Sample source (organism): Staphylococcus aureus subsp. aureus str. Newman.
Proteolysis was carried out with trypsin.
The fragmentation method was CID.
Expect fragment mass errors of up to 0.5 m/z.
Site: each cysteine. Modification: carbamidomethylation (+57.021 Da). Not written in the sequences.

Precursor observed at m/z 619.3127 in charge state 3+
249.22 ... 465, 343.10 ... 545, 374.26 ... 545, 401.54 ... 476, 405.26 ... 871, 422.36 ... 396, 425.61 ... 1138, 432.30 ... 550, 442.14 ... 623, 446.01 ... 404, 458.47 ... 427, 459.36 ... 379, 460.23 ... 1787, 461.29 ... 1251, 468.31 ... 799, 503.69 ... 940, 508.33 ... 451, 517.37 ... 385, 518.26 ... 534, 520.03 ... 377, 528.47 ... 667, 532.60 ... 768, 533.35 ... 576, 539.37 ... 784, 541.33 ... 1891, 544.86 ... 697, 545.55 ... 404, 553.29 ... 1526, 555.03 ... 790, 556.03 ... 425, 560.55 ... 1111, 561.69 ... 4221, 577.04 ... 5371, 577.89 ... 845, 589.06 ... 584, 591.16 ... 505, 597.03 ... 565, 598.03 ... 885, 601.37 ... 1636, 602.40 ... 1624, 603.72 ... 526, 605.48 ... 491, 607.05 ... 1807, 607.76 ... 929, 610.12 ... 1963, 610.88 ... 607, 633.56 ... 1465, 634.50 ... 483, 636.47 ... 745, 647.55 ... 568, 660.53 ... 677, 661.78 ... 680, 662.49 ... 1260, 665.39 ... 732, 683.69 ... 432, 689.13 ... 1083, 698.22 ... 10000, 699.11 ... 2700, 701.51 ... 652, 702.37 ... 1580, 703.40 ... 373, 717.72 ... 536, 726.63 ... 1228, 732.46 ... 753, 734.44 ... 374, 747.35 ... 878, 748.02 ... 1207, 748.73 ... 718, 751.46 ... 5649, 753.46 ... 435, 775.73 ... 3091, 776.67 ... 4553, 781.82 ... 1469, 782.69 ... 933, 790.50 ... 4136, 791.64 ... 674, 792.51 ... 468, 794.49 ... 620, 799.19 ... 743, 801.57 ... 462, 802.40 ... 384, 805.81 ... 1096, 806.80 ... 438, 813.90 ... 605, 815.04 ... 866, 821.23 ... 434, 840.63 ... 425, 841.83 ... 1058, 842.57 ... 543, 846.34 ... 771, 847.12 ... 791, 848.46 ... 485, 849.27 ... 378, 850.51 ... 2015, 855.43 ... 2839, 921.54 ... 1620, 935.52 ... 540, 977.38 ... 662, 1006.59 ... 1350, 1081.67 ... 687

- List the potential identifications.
  KYLQEICAVDQDFVK (confidence 0.99)

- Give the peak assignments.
  b3 405.26; b7++ 468.31; b8++ 503.69; y4 508.33; b4 533.35; y9++ 541.33; b9++ 553.29; y10++ 598.03; y5 636.47; b5 or y11++ 662.49; y12++ 726.63; b12++ 732.46; y6-NH3 734.44; y6 751.46; y7 850.51; b14++ or y14-H2O++ 855.43; y8 921.54; b7 935.52; b8 1006.59; y9 1081.67

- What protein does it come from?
  Elongation factor Ts (tsf, A6QGF7), residues 234 to 248.

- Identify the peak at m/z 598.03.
  The signal at m/z 598.03 is annotated y10++: the last 10 residues (ICAVDQDFVK), charge 2+.